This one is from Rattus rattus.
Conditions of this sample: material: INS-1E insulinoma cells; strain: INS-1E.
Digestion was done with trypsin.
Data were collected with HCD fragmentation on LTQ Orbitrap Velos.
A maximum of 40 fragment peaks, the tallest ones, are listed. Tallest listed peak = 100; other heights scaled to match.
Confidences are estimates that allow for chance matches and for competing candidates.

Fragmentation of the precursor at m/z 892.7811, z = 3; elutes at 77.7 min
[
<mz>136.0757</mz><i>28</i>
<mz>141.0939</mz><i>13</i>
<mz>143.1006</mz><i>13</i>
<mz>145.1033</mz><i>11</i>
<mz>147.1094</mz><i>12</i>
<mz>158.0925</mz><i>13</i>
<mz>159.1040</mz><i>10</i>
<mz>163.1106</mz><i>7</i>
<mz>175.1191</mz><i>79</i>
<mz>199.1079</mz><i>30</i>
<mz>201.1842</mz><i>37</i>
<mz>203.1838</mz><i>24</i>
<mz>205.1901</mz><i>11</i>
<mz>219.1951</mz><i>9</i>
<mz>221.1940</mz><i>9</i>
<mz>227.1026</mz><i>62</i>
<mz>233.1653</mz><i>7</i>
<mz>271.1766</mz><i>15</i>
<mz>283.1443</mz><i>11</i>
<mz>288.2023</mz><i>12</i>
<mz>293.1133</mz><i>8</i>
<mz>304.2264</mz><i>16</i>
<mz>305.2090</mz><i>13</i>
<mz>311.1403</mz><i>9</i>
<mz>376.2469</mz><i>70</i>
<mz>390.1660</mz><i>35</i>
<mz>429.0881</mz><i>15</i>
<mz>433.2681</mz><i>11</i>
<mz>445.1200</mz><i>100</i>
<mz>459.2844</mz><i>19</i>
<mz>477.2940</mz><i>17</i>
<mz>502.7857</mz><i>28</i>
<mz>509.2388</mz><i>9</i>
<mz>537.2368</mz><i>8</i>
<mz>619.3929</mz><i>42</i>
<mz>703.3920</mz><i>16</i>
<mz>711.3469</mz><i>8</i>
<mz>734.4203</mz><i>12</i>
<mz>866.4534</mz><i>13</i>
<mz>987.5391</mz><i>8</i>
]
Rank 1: (+304.21)-ATPEYFLEAC(+57.02)ADNRDFAILR (prob. 0.99)
Elemental formula: C112[13C]7H182N31[15N]O36S
Precursor error: -3.9 ppm
Matched intensity: 64%
Measured neutral mass: 2675.321 Da
Residues the ladder does not order: P3-E4, F6-E8, A9-D12, N13-R14, F16-I18
Identified fragments:
[
<mz>136.0757</mz><i>28</i> = Y immonium
<mz>141.0939</mz><i>13</i> = unknown
<mz>143.1006</mz><i>13</i> = unknown
<mz>145.1033</mz><i>11</i> = unknown
<mz>147.1094</mz><i>12</i> = unknown
<mz>158.0925</mz><i>13</i> = y1-NH3
<mz>159.1040</mz><i>10</i> = unknown
<mz>163.1106</mz><i>7</i> = unknown
<mz>175.1191</mz><i>79</i> = y1
<mz>199.1079</mz><i>30</i> = internal TP
<mz>201.1842</mz><i>37</i> = unknown
<mz>203.1838</mz><i>24</i> = unknown
<mz>205.1901</mz><i>11</i> = unknown
<mz>219.1951</mz><i>9</i> = unknown
<mz>221.1940</mz><i>9</i> = unknown
<mz>227.1026</mz><i>62</i> = internal PE
<mz>233.1653</mz><i>7</i> = unknown
<mz>271.1766</mz><i>15</i> = y2-NH3
<mz>283.1443</mz><i>11</i> = internal YF-CO
<mz>288.2023</mz><i>12</i> = y2
<mz>293.1133</mz><i>8</i> = internal EY
<mz>304.2264</mz><i>16</i> = unknown
<mz>305.2090</mz><i>13</i> = intact tag
<mz>311.1403</mz><i>9</i> = internal YF
<mz>376.2469</mz><i>70</i> = b1
<mz>390.1660</mz><i>35</i> = internal PEY
<mz>429.0881</mz><i>15</i> = unknown
<mz>433.2681</mz><i>11</i> = unknown
<mz>445.1200</mz><i>100</i> = unknown
<mz>459.2844</mz><i>19</i> = b2-H2O
<mz>477.2940</mz><i>17</i> = b2
<mz>502.7857</mz><i>28</i> = y8++
<mz>509.2388</mz><i>9</i> = unknown
<mz>537.2368</mz><i>8</i> = internal PEYF
<mz>619.3929</mz><i>42</i> = y5
<mz>703.3920</mz><i>16</i> = b4
<mz>711.3469</mz><i>8</i> = y12++
<mz>734.4203</mz><i>12</i> = y6
<mz>866.4534</mz><i>13</i> = b5
<mz>987.5391</mz><i>8</i> = y8-NH3
]